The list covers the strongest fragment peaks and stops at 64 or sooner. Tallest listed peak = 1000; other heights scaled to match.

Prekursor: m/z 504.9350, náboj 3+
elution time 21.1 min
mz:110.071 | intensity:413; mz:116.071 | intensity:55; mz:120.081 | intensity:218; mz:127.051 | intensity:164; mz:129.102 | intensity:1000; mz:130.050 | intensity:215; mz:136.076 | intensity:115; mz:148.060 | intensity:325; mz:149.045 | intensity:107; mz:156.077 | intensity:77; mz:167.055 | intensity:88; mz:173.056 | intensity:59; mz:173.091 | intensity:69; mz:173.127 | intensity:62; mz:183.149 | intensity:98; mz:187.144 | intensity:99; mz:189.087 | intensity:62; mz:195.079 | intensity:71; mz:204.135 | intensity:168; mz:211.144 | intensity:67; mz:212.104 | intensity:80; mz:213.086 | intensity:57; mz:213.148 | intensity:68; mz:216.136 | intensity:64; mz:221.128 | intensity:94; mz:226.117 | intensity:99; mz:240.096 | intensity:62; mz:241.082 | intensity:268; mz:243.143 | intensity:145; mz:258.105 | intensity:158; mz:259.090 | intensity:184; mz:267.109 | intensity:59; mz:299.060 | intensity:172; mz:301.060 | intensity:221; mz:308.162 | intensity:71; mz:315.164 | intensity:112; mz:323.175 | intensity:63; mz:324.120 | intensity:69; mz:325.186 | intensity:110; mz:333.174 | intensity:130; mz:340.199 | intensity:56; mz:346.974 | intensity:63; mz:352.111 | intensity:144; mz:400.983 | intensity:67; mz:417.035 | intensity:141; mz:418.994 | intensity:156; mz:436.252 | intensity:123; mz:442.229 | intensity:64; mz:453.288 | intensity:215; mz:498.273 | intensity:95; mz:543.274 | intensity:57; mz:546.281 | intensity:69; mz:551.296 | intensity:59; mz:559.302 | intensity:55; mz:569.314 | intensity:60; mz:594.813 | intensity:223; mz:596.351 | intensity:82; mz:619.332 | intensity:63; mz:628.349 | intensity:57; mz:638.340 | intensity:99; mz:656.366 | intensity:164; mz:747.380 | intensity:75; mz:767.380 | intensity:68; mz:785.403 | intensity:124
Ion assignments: 148.06 is y1, 243.14 is b2, 340.20 is b3, 453.29 is b4, 498.27 is b9²⁺, 619.33 is b11²⁺, 130.05 is y1-H2O, 258.11 is y2-H2O, 259.09 is y2-NH3, 226.12 is b2-NH3, 323.18 is b3-NH3, 436.25 is b4-NH3, 325.19 is int(NPL), 442.23 is int(PSKE), 543.27 is int(PSKET), 656.37 is int(PSKETI)
Sequence: KNPLPSKETIEQE
Match probability: 99%
Formula: C65H109N17O24; Precursor mass error: +0.0 ppm; Intensity explained: 26%; Protein match: Thymosin beta-4 (TMSB4X, P62328); Protein positions: 26-38; Organism: Homo sapiens; Order not shown by the fragments: K1-N2, P5-T9, I10-E11

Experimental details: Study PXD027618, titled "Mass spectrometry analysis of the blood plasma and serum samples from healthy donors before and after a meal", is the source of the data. This sample is of Homo sapiens origin. Recorded for this sample: material: blood serum; clinical group: healthy; extract: endogenous peptides (below 10 kDa ultrafiltrate, C18 desalted). The peptides were analyzed without enzymatic digestion. Spectra from Q Exactive HF.